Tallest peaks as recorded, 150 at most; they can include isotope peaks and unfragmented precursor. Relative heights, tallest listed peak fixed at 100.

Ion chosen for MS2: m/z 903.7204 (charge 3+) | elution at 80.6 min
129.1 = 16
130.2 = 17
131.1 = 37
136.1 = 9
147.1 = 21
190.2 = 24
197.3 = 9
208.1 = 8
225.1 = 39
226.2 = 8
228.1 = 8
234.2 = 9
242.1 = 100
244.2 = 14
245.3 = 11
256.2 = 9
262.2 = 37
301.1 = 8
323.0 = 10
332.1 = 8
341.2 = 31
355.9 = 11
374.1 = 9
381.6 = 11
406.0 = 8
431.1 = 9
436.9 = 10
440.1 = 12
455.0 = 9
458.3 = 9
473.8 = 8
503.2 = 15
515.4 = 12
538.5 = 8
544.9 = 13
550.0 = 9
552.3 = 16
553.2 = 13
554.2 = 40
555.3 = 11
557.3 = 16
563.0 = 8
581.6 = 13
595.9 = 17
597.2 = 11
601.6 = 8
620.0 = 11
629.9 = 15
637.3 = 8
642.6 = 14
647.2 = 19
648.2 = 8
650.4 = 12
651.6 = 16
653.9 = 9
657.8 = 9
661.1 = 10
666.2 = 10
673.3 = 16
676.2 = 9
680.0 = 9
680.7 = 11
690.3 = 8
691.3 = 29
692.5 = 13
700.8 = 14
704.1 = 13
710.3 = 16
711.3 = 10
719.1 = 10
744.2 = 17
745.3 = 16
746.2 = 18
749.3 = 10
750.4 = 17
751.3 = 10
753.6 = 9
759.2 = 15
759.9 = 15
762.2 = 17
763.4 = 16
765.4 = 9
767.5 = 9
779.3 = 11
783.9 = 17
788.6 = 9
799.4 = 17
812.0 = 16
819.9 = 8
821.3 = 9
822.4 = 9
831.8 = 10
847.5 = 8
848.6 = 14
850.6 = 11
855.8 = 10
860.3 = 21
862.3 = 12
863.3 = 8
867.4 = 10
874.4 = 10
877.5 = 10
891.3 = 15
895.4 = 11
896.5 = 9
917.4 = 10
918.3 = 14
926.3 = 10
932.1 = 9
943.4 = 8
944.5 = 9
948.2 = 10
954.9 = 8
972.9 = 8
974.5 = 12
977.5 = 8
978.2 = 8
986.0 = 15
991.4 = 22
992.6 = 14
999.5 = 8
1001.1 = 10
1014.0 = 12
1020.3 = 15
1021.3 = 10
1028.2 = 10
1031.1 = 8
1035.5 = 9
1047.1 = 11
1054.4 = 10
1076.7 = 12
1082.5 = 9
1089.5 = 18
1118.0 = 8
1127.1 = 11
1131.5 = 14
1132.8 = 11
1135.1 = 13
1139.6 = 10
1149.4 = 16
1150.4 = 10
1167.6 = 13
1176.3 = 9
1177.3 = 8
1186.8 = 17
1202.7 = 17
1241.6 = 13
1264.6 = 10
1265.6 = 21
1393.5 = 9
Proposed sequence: LQVVS[+79.9663]HETDINEDEEEAHYEDK [favoured]; or LQVVSHET[+79.9663]DINEDEEEAHYEDK [outside chance]
Too few site-determining ions to place the modification firmly.
Source protein: Lysine-specific permease (LYP1, P32487)
Species: Saccharomyces cerevisiae
Interpreted peaks for the leading candidate:
mz,ion
129.1,y1-18
136.1,immonium Y
147.1,y1
225.1,b2-17
242.1,b2
262.2,y2
341.2,b3
374.1,y3-17
554.2,y4
555.3,y4 isotope
673.3,y5-18
691.3,y5
692.5,y5 isotope
762.2,y6
874.4,y7-17
891.3,y7
1089.5,b9
1131.5,y9-18
1393.5,y11

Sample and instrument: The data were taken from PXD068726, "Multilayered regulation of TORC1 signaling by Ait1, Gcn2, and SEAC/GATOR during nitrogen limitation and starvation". Source species: Saccharomyces cerevisiae. The protease here was trypsin. Recorded on Orbitrap Fusion Lumos. MS2 resolution: low (0.5 m/z tolerance).